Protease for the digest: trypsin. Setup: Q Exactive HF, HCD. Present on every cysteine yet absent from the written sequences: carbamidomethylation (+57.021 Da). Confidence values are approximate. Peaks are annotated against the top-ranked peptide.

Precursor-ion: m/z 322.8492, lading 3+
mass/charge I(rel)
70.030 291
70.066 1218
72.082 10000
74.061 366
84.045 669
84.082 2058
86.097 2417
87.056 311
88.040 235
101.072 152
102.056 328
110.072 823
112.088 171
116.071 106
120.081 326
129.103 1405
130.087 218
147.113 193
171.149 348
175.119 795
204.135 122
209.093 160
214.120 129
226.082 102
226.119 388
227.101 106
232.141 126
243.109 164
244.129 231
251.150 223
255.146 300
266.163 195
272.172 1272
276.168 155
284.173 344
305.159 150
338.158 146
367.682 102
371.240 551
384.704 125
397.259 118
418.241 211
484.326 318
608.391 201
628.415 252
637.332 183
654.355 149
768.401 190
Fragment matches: 147.11 y1; 74.06 y1²⁺; 284.17 y2; 397.26 y3; 654.36 y5; 768.40 y6; 384.70 y6²⁺; 129.10 y1-H2O; 130.09 y1-NH3; 266.16 y2-H2O; 637.33 y5-NH3; 171.15 a2; 214.12 int(VN); 243.11 int(NQ); 251.15 int(LH); 72.08 imm V; 84.05 imm E-H2O; 84.08 imm K-NH3; 86.10 imm L/I; 87.06 imm N; 101.07 imm Q; 102.06 imm E; 110.07 imm H
Likeliest peptide: VVNQELHK 0.98
Modified residues: none
Chemical formula: C42H71N13O13
Theoretical neutral mass: 965.5294 Da
Error: -3.8 ppm
Explained intensity: 72%
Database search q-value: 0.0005
Measured neutral mass: 965.526 Da